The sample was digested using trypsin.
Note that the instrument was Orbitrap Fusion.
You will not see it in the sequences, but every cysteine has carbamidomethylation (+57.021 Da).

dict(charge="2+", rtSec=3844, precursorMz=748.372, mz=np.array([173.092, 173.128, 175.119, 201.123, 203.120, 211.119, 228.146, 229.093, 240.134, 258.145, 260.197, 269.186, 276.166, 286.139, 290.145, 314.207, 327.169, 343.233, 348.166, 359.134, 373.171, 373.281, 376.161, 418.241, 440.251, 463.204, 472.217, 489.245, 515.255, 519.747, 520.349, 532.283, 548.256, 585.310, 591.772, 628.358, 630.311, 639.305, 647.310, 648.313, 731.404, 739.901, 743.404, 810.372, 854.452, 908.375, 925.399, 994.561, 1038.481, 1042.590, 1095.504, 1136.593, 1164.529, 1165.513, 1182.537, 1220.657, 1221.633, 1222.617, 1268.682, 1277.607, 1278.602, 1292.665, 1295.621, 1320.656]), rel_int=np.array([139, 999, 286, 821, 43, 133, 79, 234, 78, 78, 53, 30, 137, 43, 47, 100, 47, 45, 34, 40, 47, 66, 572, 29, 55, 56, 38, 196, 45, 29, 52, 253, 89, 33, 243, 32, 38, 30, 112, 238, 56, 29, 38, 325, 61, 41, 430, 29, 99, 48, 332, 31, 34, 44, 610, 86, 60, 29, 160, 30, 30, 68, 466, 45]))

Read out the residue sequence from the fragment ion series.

The precursor has m/z 748.372 and charge 2+, which gives a neutral mass of 1494.729 Da.

With water plus a proton (19.018) as the starting point, the y ladder from the C-terminus reads:
y1 175.119: +156.101 = R
y2 290.145: +115.026 = D
y3 418.241: +128.096 = K
y4 532.283: +114.042 = N
y5 647.310: +115.027 = D
y6 810.372: +163.062 = Y
y7 925.399: +115.027 = D
y8 1038.481: +113.082 = L/I
y9 1095.504: +57.023 = G
y10 1182.537: +87.033 = S
y11 1295.621: +113.084 = L/I
From the last y ion to the intact peptide (MH+): 200.12 = tentatively L/I + S, or T + V, order unknown

b series from the N-terminal end, starting value H+ (1.007):
b2 201.123: +200.116 = tentatively L/I + S, or T + V, order unknown
b3 314.207: +113.084 = L/I

From these steps alone: [200.116]LSGLDYDNKDR. L = Leu or Ile.

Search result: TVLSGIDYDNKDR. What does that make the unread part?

TV accounts for the 200.116 gap (calc. 200.116).
The whole peptide comes to 1494.731 Da, against 1494.729 measured.

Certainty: secure
Fragment matches: a2 at 173.13 | y1 at 175.12 | b2 at 201.12 | int(LSG-H2O) at 240.13 | int(LSG) at 258.15 | int(GID) at 286.14 | y2 at 290.15 | b3 at 314.21 | int(SGID) at 373.17 | y3 at 418.24 | b5-H2O at 440.25 | y7 2+ at 463.20 | y4-NH3 at 515.26 | y8 2+ at 519.75 | y4 at 532.28 | y9 2+ at 548.26 | y10 2+ at 591.77 | y11-H2O 2+ at 639.31 | y5 at 647.31 | y11 2+ at 648.31 | y6 at 810.37 | y7-NH3 at 908.38 | y7 at 925.40 | y8 at 1038.48 | y9 at 1095.50 | y10-H2O at 1164.53 | y10-NH3 at 1165.51 | y10 at 1182.54 | y11-H2O at 1277.61 | y11-NH3 at 1278.60 | y11 at 1295.62